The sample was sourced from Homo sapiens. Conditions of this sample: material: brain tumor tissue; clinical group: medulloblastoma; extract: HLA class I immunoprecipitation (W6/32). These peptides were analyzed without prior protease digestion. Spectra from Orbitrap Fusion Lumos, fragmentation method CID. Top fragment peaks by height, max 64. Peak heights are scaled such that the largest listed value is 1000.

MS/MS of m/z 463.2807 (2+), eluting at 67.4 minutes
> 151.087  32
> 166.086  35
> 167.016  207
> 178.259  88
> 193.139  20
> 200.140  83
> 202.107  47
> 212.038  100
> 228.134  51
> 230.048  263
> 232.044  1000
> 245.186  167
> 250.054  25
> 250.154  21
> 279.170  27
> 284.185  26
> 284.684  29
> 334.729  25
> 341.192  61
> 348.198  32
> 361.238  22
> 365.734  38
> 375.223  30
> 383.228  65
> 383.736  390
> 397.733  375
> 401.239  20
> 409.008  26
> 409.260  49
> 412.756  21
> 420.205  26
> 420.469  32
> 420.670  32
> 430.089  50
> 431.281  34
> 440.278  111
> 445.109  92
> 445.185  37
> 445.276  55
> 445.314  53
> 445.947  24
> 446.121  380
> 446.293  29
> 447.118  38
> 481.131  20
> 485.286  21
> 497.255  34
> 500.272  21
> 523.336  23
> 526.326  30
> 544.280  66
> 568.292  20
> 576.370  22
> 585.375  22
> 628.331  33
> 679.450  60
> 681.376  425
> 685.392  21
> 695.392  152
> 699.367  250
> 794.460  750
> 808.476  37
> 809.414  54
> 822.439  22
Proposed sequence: VM(ox)LHALLI
Posterior probability: 0.99
Modifications: oxidation on M2
Formula: C43H76N10O10S
Calculated mass: 924.5467 Da
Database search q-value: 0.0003
Protein's organism: Homo sapiens
Precursor neutral mass: 924.547 Da
Assignments: y2 (245.186); y6 (679.450); b4 (497.255); b5 (568.292); b6 (681.376); b6++ (341.192); b7 (794.460); b7++ (397.733); p-CH4SO++ (431.281)